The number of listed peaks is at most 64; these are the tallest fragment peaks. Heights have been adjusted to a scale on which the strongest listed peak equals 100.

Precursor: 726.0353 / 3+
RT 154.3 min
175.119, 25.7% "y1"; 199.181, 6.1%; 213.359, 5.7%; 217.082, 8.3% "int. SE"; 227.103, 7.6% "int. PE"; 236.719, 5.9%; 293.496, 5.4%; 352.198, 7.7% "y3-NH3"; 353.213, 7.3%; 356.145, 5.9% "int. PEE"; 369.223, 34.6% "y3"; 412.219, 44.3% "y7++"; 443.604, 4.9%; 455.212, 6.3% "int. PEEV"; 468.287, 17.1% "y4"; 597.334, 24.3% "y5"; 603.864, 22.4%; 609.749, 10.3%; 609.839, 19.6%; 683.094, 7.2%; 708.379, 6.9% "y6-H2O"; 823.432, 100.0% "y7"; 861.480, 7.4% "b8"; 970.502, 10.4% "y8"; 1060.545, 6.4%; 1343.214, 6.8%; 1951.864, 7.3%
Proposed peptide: TSLIM[Oxidation]SLVSEEFPEEVPPR (fairly confident)
Calculated mass: 2175.0769 Da; Bond coverage: 7 of 18; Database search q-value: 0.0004; From protein: Mitochondrial Rho GTPase 1 (Rhot1, Q8BG51); Species: Mus musculus; Observed mass: 2175.084 Da; Order taken from the database: T1-V8, S9-E11, P13-E14

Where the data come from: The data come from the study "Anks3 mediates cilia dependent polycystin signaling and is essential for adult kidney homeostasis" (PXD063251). Source organism: Mus musculus. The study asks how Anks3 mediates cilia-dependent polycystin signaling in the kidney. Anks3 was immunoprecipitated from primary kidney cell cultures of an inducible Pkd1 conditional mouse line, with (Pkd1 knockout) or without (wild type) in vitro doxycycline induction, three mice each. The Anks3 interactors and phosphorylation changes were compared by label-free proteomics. Sample conditions: strain: Pkd1 flox/flox; Pax8rtTA; TetOCre; material: primary kidney cell culture; extract: anti-Anks3 immunoprecipitate, 75 kDa gel band. Cleavage enzyme: trypsin. Which instrument? Q Exactive Plus.